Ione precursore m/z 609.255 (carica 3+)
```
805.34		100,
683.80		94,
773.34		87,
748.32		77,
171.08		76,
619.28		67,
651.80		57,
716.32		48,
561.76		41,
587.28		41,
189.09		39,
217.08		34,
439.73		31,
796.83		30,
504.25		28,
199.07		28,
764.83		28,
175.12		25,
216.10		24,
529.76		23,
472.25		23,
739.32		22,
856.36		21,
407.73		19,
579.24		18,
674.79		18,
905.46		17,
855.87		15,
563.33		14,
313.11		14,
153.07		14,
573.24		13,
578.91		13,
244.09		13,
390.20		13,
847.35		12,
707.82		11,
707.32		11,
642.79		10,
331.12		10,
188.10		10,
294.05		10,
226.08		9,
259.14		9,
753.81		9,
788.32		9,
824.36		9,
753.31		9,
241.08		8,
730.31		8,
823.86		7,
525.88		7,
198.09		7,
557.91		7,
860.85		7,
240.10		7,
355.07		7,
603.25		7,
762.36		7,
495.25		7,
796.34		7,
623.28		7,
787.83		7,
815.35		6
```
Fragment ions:
y1: 175.12
y5: 623.28
y6 2+: 390.20
y7 2+: 439.73
y8 2+: 504.25
y9 2+: 561.76
y10 2+: 619.28
y11 2+: 683.80
y12 2+: 748.32
y13 2+: 805.34
y14 2+: 855.87
b2: 217.08
b3: 331.12
y2-NH3: 259.14
y6-NH3: 762.36
y7-CH4SO 2+: 407.73
y8-CH4SO 2+: 472.25
y8-H2O 2+: 495.25
y9-CH4SO 2+: 529.76
y10-CH4SO 2+: 587.28
y11-CH4SO 2+: 651.80
y11-H2O 2+: 674.79
y12-CH4SO 2+: 716.32
y12-H2O 2+: 739.32
y13-CH4SO 2+: 773.34
y13-H2O 2+: 796.34
y13-NH3 2+: 796.83
y14-CH4SO 2+: 823.86
y14-NH3 2+: 847.35
b2-H2O: 199.07
b3-H2O: 313.11
a2: 189.09
precursor-H2O 3+: 603.25
int. TN-CO: 188.10
int. TN-H2O: 198.09
int. TN: 216.10
int. NE-H2O: 226.08
int. NE: 244.09
y14-CH4SO 2+ isotope: 824.36
y14 2+ isotope: 856.36
Suggested sequence: N(+0.98)TNEEDDEVREAM(+15.99)TR
Confidence: 0.98
Other contenders: none found
Formula: C69H112N22O34S | Theoretical neutral mass: 1824.7432 Da | Protein: Double-strand break repair protein MRE11 (MRE11, P49959) | Location: 511-525 | Residues the ladder does not order: E11-T14

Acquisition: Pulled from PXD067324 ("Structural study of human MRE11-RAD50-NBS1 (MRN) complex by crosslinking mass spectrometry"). Material from Homo sapiens was analysed. Sample details: material: purified recombinant MRN complex with ATM and DNA; strain: Expi293F (expression host); treatment: BS3 crosslinking with 80 bp dsDNA, ATP and ATM; extract: in-gel trypsin digest. Proteolysis: trypsin. Instrument for these spectra: Orbitrap Exploris 480. Note that fragments of known charge are reported as if singly charged.